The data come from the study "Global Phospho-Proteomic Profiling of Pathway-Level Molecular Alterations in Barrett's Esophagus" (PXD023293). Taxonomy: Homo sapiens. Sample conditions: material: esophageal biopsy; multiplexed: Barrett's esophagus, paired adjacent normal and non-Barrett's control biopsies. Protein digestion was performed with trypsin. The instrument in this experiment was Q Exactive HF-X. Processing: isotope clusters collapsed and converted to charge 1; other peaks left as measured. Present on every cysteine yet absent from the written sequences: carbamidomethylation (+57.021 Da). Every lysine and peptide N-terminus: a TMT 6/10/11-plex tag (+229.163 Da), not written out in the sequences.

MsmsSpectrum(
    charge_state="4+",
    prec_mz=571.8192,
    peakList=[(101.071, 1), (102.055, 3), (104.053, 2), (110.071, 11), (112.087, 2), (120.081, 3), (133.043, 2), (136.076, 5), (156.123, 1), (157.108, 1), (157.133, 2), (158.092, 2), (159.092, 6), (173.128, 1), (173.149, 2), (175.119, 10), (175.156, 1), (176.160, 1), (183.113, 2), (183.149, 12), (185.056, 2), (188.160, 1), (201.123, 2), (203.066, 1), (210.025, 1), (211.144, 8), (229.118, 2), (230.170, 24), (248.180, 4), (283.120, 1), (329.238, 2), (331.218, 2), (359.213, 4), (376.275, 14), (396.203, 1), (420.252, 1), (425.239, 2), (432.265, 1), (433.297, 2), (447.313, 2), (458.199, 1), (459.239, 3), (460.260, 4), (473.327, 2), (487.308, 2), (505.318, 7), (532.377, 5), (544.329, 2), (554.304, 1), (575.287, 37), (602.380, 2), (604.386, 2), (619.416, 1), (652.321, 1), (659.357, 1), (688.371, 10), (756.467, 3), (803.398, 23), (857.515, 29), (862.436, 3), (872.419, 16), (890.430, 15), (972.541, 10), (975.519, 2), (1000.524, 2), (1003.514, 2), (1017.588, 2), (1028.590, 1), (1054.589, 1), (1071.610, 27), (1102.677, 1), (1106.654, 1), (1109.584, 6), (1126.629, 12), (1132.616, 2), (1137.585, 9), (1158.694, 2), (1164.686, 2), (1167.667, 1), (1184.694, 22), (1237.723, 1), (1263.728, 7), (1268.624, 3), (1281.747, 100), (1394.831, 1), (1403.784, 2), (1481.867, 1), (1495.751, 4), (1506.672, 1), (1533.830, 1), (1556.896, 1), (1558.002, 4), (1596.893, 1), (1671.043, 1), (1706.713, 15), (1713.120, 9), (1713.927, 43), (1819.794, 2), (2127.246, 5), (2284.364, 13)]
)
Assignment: ETN(+0.98)LDSLPLVDTHSKR
Confidence: confident
Mods: deamidation on N3
Chemical formula: C93[13C]8H168N24[15N]2O33
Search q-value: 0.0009
Measured neutral mass: 2283.248 Da
Order not fixed by the main ion series: H13-S14
Ions assigned:
102.055,Imm-E
110.071,Imm-H
112.087,Imm-R-NH3
157.108,y1-H2O
158.092,y1-NH3
173.128,int SL-CO
175.119,y1
183.113,int SL-H2O
183.149,int LP-CO
185.056,int DS-H2O
201.123,int SL
203.066,int DS
211.144,int LP
229.118,int N(+0.98)L
230.170,tag ion
331.218,a1
359.213,b1
420.252,y5-H2O++
425.239,int PLVD
432.265,a2
460.260,b2
532.377,y2
575.287,b3
602.380,y3-NH3
688.371,b4
756.467,y4
803.398,b5
857.515,y5
862.436,a6
872.419,b6-H2O
890.430,b6
972.541,y6
975.519,a7
1003.514,b7
1054.589,y7-NH3
1071.610,y7
1167.667,y8-NH3
1184.694,y8
1263.728,y9-H2O
1281.747,y9
1394.831,y10
1481.867,y11
1596.893,y12